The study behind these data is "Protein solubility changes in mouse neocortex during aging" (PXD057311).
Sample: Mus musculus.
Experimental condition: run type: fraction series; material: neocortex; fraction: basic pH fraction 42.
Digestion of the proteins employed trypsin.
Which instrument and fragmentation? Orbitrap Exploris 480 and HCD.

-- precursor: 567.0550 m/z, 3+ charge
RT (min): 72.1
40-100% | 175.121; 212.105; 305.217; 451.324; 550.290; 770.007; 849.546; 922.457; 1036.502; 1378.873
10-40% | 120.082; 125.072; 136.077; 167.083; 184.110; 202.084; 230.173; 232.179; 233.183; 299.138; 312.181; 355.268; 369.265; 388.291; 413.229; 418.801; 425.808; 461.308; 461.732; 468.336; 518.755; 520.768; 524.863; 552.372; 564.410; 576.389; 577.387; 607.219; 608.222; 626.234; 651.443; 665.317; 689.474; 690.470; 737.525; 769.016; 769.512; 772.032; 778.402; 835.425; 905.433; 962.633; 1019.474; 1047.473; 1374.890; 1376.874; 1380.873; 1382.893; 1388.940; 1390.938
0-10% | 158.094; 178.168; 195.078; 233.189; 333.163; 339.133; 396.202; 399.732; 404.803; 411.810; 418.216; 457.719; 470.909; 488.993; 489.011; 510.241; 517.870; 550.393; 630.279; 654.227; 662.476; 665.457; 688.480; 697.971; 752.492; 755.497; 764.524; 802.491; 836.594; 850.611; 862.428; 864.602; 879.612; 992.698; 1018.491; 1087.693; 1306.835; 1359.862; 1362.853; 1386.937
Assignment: (tmtpro)-K(tmtpro)LPTSLK(tmtpro) (99%)
Mods: a TMTpro tag on the N-terminus, a TMTpro tag on K1 and a TMTpro tag on K7
Calculated mass: 1698.1225 Da
Precursor mass error: +12.1 ppm
Share of listed intensity explained: 18%
Cleavages seen: 6 of 6
Species: Mus musculus
Order not shown by the fragments: none
Matched peaks:
m/z 451.324: y1
m/z 564.410: y2
m/z 651.443: y3
m/z 752.492: y4
m/z 849.546: y5
m/z 962.633: y6
m/z 737.525: b1
m/z 369.265: b1^2
m/z 850.611: b2
m/z 425.808: b2^2
m/z 524.863: b4^2
m/z 305.217: intact tag